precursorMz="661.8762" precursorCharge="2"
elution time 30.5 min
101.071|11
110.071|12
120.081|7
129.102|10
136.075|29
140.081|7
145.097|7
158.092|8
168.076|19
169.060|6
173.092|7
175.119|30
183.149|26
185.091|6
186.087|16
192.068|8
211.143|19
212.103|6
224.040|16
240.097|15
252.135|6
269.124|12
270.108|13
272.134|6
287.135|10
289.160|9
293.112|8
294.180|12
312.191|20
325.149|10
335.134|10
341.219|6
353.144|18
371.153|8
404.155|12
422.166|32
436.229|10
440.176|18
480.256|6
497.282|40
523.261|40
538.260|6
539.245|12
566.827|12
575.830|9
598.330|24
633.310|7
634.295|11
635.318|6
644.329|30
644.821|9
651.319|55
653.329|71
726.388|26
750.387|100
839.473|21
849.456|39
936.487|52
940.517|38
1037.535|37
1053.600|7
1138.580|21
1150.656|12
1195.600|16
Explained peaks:
Imm-Q	101.071
a2	145.097
y1-NH3	158.092
b2	173.092
y1	175.119
b3-H2O	252.135
int TPL-H2O	294.180
int TPL	312.191
y4-NH3	480.256
y4	497.282
y10-H2O++	566.827
y10++	575.830
y5	598.330
y6	726.388
y7	839.473
y8	940.517
y9	1053.600
y10	1150.656
Candidates, best first:
  ATPLTLQTPPQR - confident
Theoretical neutral mass: 1321.7354 Da
Precursor mass error: +1.8 ppm
Share of listed intensity explained: 25%
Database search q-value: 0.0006
Observed mass: 1321.738 Da

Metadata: The digest was prepared with trypsin. Instrument used: Q Exactive HF.